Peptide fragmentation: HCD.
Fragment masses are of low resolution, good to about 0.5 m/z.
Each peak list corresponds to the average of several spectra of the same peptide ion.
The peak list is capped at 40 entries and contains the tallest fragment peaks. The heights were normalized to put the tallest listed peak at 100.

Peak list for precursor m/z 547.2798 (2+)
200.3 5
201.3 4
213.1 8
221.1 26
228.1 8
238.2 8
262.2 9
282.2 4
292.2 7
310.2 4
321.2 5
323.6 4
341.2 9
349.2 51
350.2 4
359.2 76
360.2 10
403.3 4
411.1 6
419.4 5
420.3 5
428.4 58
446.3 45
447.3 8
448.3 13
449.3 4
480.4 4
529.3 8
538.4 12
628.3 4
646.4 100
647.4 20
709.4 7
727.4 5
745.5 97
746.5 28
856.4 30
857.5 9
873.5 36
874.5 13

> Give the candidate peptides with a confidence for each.
GYQVVTSPDK
Certainty: 99%
Not ruled out: none in contention

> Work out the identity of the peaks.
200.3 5 ?
201.3 4 ?
213.1 8 ?
221.1 26 b2
228.1 8 ?
238.2 8 ?
262.2 9 y2
282.2 4 ?
292.2 7 ?
310.2 4 ?
321.2 5 a3
323.6 4 ?
341.2 9 y3-H2O
349.2 51 b3
350.2 4 b3 isotope
359.2 76 y3
360.2 10 y3 isotope
403.3 4 ?
411.1 6 ?
419.4 5 ?
420.3 5 ?
428.4 58 y8-H2O++
446.3 45 y4
447.3 8 y4 isotope
448.3 13 b4
449.3 4 b4 isotope
480.4 4 ?
529.3 8 b5-H2O or y5-H2O
538.4 12 p-H2O++
628.3 4 y6-H2O
646.4 100 y6
647.4 20 y6 isotope
709.4 7 ?
727.4 5 y7-H2O
745.5 97 y7
746.5 28 y7 isotope
856.4 30 y8-NH3
857.5 9 y8-NH3 isotope
873.5 36 y8
874.5 13 y8 isotope